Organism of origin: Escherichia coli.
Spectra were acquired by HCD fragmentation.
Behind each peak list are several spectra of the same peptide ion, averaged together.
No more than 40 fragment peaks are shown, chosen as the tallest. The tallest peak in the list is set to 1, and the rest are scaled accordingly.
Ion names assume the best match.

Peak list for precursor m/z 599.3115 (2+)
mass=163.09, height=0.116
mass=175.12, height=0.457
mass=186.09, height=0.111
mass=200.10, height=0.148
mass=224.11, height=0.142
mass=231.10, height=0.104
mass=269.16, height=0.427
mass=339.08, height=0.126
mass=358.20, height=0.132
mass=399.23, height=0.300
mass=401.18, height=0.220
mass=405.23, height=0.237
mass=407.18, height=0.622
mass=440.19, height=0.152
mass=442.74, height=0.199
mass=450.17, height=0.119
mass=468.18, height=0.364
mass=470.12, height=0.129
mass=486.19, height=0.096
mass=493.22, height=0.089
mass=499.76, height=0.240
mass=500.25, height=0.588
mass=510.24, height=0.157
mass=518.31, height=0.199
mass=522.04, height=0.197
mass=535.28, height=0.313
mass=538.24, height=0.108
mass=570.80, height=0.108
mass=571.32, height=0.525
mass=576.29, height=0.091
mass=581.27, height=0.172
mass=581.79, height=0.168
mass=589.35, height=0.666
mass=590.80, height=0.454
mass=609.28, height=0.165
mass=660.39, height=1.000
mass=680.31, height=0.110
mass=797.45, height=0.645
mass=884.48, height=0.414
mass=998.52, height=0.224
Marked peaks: 175.12 y1; 186.09 internal AN; 200.10 b3; 399.23 y7^2; 401.18 b5; 405.23 y3; 442.74 y8^2; 499.76 y9^2; 510.24 a6; 518.31 y4; 535.28 y10^2; 538.24 b6; 570.80 y11^2; 581.27 a7; 589.35 y5; 590.80 p-17^2; 609.28 b7; 660.39 y6; 680.31 b8; 797.45 y7; 884.48 y8; 998.52 y9
Putative peptide: GAANSHAAIMVR
Posterior probability: 0.99
PTMs: none
Formula: C49H84N18O15S
Monoisotopic mass: 1196.6084 Da
Bonds covered: 10 of 11
Source protein: Phosphoenolpyruvate-dependent phosphotransferase system (ptsP, P37177)
Location: 351-362
Protein's organism: Escherichia coli
Stretches of unproven order: M10-V11